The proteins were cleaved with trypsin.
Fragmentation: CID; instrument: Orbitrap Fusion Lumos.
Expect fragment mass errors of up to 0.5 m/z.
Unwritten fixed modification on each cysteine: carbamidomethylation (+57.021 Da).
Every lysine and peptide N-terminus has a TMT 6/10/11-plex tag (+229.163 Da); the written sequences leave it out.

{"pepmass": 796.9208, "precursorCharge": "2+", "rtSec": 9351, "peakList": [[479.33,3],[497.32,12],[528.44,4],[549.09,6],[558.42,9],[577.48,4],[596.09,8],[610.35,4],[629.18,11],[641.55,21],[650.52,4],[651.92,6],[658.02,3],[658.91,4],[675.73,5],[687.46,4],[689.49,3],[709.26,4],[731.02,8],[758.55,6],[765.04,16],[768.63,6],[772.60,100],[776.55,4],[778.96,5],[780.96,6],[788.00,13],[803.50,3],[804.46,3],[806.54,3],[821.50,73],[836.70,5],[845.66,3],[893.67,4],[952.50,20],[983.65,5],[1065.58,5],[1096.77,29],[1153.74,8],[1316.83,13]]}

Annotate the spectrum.
479.33 = y5-H2O | 497.32 = y5 | 528.44 = b3 | 610.35 = y6 | 641.55 = b4 | 772.60 = b5 | 788.00 = p-H2O++ | 803.50 = y8-H2O | 804.46 = y8-NH3 | 821.50 = y8 | 952.50 = y9 | 983.65 = b7 | 1065.58 = y10 | 1096.77 = b8 | 1153.74 = b9 | 1316.83 = b10

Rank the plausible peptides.
GQILMPNIGYGSN (0.99)

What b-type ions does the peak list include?
b3, b4, b5, b7, b8, b9 and b10.

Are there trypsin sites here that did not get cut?
None were missed.

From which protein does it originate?
Large ribosomal subunit protein eL32 (RPL32, P62910), residues 51 to 63.